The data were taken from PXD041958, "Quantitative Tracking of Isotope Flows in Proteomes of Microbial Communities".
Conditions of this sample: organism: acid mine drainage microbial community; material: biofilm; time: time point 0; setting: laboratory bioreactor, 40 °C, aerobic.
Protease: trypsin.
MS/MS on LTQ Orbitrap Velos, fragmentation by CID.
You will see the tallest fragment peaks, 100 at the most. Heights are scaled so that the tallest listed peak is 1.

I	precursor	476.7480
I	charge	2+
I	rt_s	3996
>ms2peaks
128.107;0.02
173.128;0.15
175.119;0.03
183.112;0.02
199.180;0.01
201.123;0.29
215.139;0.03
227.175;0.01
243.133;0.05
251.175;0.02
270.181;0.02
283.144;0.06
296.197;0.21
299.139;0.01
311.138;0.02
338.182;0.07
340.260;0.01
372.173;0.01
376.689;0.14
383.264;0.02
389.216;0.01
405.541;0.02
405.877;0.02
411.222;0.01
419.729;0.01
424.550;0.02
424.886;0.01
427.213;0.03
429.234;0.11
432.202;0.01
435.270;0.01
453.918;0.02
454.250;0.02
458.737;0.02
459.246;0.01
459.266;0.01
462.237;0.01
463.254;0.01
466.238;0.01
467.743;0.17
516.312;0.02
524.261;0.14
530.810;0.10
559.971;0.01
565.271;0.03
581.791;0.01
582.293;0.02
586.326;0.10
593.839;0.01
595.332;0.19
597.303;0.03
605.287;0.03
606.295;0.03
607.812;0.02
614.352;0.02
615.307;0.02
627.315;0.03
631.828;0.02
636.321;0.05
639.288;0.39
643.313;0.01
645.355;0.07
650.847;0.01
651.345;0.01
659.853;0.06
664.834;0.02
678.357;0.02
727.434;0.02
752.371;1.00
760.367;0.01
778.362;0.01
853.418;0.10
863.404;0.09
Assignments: 175.119 (y1 +R) | 338.182 (y2 +Y) | 524.261 (y3 +W) | 639.288 (y4 +D) | 752.371 (y5 +I) | 376.689 (y5 2+) | 853.418 (y6 +T) | 427.213 (y6 2+) | 201.123 (b2 +VT) | 429.234 (b4 +ID) | 615.307 (b5 +W) | 311.138 (y4-H2O 2+) | 183.112 (b2-H2O) | 296.197 (b3-H2O) | 411.222 (b4-H2O) | 597.303 (b5-H2O) | 760.367 (b6-H2O) | 173.128 (a2) | 467.743 (precursor-H2O 2+) | 215.139 (int(TI))
Assignment: VTIDWYR (confident, 99%)
PTMs: none
Calculated monoisotopic mass: 951.4814 Da
Backbone bonds with an ion: 6 of 6
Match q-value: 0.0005
Neutral mass: 951.481 Da